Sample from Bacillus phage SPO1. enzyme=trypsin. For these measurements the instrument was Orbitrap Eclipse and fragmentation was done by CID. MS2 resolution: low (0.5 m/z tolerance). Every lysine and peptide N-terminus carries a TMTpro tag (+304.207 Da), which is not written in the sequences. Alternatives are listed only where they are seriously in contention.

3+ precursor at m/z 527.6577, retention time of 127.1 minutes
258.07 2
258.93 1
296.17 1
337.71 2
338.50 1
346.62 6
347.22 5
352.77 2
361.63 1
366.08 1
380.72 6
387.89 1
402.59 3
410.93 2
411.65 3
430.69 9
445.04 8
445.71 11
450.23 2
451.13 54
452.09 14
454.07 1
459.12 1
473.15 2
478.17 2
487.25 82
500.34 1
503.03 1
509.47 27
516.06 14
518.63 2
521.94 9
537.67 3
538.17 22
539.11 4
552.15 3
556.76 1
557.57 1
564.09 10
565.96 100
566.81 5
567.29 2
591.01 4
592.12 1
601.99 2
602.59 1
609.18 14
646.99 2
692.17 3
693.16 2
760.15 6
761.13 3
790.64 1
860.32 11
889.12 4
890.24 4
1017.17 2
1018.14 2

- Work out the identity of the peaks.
  y3++ = 346.62 | b4++ = 380.72 | b5++ = 445.71 | y1 = 451.13 | y1 13C = 452.09 | b6++ = 509.47 | y2 = 564.09 | b7++ = 565.96 | b3 = 646.99 | y3 = 692.17 | y3 13C = 693.16 | b4 = 760.15 | b4 13C = 761.13 | b5 = 889.12

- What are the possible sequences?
  LDNIEQLK - good

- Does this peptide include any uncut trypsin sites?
  There are none.

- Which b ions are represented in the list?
  b3, b4, b5, b6 and b7.